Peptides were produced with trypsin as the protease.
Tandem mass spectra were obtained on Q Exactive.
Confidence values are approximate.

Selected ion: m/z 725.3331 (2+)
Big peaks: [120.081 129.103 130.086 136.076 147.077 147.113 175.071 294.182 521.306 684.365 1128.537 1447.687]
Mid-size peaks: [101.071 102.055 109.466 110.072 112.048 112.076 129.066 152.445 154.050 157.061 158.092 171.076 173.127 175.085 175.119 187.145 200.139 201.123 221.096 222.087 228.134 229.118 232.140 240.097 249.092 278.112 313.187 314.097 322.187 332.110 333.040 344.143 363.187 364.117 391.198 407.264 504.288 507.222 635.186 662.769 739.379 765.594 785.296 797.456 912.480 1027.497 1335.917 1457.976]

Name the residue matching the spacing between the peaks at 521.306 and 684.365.
Difference 163.059, in line with tyrosine (Y) (residue mass 163.063).

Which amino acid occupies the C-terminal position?
Residue: lysine (K).

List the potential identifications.
SSM[Oxidation]TDDLYNLFK
Chance of being right: 99%

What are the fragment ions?
147.113 -> y1, 294.182 -> y2, 407.264 -> y3, 521.306 -> y4, 684.365 -> y5, 797.456 -> y6, 912.480 -> y7, 1027.497 -> y8, 1128.537 -> y9, 175.071 -> b2, 129.103 -> y1-H2O, 130.086 -> y1-NH3, 504.288 -> y4-NH3, 157.061 -> b2-H2O, 635.186 -> b6-H2O, 147.077 -> a2, 200.139 -> int. NL-CO, 201.123 -> int. DL-CO, 221.096 -> int. M[Oxidation]T-CO, 228.134 -> int. NL, 229.118 -> int. DL, 249.092 -> int. M[Oxidation]T, 278.112 -> int. YN, 314.097 -> int. TDD-H2O, 332.110 -> int. TDD, 344.143 -> int. DDL, 364.117 -> int. M[Oxidation]TD, 391.198 -> int. LYN, 120.081 -> F immonium, 136.076 -> Y immonium